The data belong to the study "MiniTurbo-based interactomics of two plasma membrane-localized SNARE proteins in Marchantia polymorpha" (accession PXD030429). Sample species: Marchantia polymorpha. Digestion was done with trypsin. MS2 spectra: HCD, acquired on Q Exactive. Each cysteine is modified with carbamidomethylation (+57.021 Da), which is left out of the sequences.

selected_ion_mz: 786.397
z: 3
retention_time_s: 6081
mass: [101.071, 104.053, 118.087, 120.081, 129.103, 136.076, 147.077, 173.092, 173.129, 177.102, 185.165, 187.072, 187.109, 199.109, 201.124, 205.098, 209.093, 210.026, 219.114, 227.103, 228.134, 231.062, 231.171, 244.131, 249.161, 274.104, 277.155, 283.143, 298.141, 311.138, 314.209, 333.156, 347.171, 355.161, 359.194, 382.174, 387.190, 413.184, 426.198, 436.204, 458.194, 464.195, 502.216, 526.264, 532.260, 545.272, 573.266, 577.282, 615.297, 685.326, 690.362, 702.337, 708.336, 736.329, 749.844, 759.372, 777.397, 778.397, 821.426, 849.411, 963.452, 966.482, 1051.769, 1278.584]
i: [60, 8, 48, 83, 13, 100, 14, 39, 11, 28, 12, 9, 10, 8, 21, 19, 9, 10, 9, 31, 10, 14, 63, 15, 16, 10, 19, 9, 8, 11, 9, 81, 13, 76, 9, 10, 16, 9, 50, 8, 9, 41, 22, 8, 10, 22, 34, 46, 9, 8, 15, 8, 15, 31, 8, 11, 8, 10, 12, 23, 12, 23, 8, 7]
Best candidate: GFQMILSGELDSLPEQAFYLV [near certain]
Elemental formula: C109H165N23O33S | Monoisotopic mass: 2356.1661 Da | Explained intensity: 76% | Backbone bonds with an ion: 11 of 20 | Organism: Marchantia polymorpha | Cleavage: one end was not made by the enzyme | Order not shown by the fragments: G1-F2, G8-E9, L10-S12, P14-Y19
Ions assigned: imm Q (101.071), imm M (104.053), y1 (118.087), imm F (120.081), imm Y (136.076), internal LS-CO (173.129), a2 (177.102), internal GE (187.072), internal PE-CO (199.109), internal LS (201.124), b2 (205.098), internal PE-H2O (209.093), internal AF (219.114), internal PE (227.103), y2 (231.171), internal YL-CO (249.161), internal SGE (274.104), internal YL (277.155), internal FY-CO (283.143), internal FY (311.138), internal ILS (314.209), b3 (333.156), internal QAF (347.171), internal PEQ (355.161), internal AFY (382.174), internal LSGE (387.190), internal PEQA (426.198), a4 (436.204), b4 (464.195), internal PEQAF (573.266), b5 (577.282), b6 (690.362), internal PEQAFY (736.329), b7-H2O (759.372), b7 (777.397), b9 (963.452), y8 (966.482), b12 (1278.584)